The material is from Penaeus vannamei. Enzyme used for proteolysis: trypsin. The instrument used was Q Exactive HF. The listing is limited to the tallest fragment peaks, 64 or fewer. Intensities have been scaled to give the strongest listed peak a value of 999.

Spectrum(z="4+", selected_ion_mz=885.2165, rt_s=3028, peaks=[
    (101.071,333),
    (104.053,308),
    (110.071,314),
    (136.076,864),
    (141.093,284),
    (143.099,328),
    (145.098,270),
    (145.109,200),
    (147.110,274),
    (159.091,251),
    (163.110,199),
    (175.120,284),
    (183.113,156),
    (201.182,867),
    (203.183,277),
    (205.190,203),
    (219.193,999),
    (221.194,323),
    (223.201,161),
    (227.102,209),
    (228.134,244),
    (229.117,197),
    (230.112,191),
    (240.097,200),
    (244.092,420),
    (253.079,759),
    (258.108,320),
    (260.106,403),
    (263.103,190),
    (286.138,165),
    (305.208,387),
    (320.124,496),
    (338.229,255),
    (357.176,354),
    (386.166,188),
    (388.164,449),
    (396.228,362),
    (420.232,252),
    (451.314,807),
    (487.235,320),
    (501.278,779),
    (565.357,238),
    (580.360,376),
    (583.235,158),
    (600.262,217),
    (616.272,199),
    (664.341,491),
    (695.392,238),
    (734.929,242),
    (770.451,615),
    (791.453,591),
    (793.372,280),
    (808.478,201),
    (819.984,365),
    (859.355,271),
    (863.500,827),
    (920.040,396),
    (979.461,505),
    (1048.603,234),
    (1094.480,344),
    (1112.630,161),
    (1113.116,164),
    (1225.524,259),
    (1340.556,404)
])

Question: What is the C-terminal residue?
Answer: Lysine (K).

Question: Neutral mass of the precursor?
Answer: The neutral mass is 3536.837 Da, from (m/z − 1.00728) × 4.

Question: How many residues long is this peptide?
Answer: Length: 25 residues.

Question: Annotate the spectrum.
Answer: {"451.314": "y1+ +K[iTRAQ8plex]", "580.360": "y2+ +E", "695.392": "y3+ +D", "808.478": "y4+ +L", "734.929": "y7++ +NNK[iTRAQ8plex]", "770.451": "y8++ +A", "819.984": "y9++ +V", "863.500": "y10++ +S", "920.040": "y11++ +L", "1048.603": "y13++ +EQ", "1112.630": "y14++ +Q", "260.106": "b2+ +MQ", "388.164": "b3+ +Q", "487.235": "b4+ +V", "616.272": "b5+ +E", "859.355": "b7+ +NE", "791.453": "y4-NH3+", "396.228": "y4-NH3++", "357.176": "QVE internal", "386.166": "QEQ internal", "101.071": "immonium Q", "104.053": "immonium M"}

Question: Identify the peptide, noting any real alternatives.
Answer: MQQVENELDQVQEQLSVANNK[iTRAQ8plex]LDEK[iTRAQ8plex]
Confidence: confident, 99%
Competing matches: nothing close